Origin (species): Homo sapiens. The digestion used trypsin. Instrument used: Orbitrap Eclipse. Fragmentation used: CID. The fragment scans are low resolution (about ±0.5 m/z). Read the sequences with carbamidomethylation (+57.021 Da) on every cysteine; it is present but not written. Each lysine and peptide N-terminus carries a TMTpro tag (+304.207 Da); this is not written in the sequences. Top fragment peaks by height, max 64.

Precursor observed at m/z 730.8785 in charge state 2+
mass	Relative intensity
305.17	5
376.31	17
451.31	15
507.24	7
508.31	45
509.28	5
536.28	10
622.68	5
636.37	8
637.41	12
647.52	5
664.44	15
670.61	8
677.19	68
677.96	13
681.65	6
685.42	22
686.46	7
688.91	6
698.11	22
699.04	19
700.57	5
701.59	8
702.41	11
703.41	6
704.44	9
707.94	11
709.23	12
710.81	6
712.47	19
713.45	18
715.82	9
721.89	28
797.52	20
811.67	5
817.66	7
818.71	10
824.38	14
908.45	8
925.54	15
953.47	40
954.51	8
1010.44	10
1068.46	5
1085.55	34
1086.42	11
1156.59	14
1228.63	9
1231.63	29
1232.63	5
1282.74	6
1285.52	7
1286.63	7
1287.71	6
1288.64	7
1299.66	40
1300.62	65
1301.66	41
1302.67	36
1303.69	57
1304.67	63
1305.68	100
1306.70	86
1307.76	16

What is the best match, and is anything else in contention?
ACQCEGK, probability 0.99

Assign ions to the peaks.
mz,ion
376.31,b1
451.31,y1
508.31,a2 or y2
536.28,b2
636.37,a3
637.41,y3
664.44,b3
721.89,precursor-H2O++
797.52,y4
824.38,b4
908.45,y5-NH3
925.54,y5
953.47,b5
954.51,b5 isotope
1010.44,b6
1068.46,y6-NH3
1085.55,y6
1086.42,y6 isotope